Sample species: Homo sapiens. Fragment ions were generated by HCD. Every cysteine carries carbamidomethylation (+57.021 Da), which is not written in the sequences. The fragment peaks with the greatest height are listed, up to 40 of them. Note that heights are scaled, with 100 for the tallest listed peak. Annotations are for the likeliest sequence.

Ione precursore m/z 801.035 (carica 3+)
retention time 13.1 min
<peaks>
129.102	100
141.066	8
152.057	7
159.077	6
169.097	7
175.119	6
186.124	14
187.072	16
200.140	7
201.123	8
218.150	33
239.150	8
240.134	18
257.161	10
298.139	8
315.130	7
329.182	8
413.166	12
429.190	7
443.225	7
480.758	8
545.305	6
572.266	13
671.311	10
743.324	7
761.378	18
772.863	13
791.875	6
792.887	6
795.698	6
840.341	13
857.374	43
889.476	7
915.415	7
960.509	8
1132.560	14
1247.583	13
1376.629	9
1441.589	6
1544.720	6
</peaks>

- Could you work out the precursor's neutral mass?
  Neutral mass = 3 × (m/z − 1.00728) = 2400.083 Da.

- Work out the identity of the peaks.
  218.150 [y2] | 545.305 [y5] | 761.378 [y7] | 889.476 [y8] | 960.509 [y9] | 480.758 [y9^2] | 1132.560 [y11] | 1247.583 [y12] | 1376.629 [y13] | 1544.720 [y15] | 772.863 [y15^2] | 915.415 [y18^2] | 187.072 [b2] | 315.130 [b4] | 443.225 [b5] | 572.266 [b6] | 857.374 [b9] | 429.190 [b9^2] | 1441.589 [b15] | 200.140 [y2-18] | 201.123 [y2-17] | 329.182 [y3-17] | 840.341 [b9-17] | 159.077 [a2] | 169.097 [PA internal] | 186.124 [GK internal] | 257.161 [QK internal] | 298.139 [PAE internal] | 413.166 [PAEN(deam) internal]

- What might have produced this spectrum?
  {"ADAGKEGNNPAEN(deam)GDAKTDQAQKA": "99%"}

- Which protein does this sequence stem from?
  Non-histone chromosomal protein HMG-17 (HMGN2, P05204), residues 60 to 83.